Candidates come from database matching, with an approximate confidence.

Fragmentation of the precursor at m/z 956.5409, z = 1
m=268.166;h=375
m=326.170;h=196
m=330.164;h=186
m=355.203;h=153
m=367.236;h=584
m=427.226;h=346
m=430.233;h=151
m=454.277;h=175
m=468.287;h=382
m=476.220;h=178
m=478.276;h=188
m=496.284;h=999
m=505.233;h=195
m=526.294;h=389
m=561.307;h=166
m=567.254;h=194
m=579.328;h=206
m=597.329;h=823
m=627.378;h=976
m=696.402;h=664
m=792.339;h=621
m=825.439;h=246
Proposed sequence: SLEPVAVEL
Posterior probability: 0.99
PTMs: none
Chemical formula: C43H73N9O15
Monoisotopic mass: 955.5226 Da
Mass error: +11.5 ppm
Intensity explained: 71%
Cleavages seen: 6 of 8
Organism: Camelus dromedarius
Order not shown by the fragments: S1-E3
Labelled peaks:
* 268.166 = int PVA
* 326.170 = int EPV
* 330.164 = b3
* 367.236 = int PVAV
* 427.226 = b4
* 496.284 = int PVAVE
* 526.294 = b5
* 579.328 = b6-H2O
* 597.329 = b6
* 627.378 = y6
* 696.402 = b7
* 825.439 = b8

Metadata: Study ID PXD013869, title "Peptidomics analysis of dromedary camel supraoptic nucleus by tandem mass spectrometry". The specimen is from Camelus dromedarius. Sample details: run type: fraction series; material: supraoptic nucleus; setting: summer; extract: aqueous 2,5-dihydroxybenzoic acid extract, C18 HPLC fraction. There was no protease digestion in this experiment. Mass spectrometer used: impact HD.